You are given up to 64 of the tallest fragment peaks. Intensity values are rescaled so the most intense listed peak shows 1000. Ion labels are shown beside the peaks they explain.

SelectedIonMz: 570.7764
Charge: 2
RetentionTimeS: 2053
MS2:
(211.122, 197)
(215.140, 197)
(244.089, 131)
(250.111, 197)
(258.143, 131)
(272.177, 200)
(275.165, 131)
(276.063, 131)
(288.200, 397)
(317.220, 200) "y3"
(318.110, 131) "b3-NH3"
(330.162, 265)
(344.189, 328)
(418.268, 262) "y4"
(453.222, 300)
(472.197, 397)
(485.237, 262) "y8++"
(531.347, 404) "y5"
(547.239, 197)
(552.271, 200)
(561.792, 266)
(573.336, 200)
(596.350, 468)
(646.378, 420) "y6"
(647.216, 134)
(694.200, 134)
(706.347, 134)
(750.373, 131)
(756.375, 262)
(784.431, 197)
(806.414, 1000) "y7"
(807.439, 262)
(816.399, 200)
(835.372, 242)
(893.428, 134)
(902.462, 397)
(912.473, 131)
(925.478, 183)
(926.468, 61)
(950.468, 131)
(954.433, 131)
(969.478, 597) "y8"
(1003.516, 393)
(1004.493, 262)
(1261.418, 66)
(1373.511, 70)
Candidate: GNYC(cam)DITVAK, 90%
Mods: carbamidomethylation on C4; Chemical formula: C48H77N13O17S; Theoretical neutral mass: 1139.5281 Da; Share of listed intensity explained: 29%; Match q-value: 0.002; Neutral mass: 1139.538 Da; Stretches of unproven order: G1-N2, V8-K10

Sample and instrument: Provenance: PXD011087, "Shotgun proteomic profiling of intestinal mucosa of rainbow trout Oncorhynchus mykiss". The biological source of the sample is Oncorhynchus mykiss. The sample was digested using trypsin. MS used: TripleTOF 5600.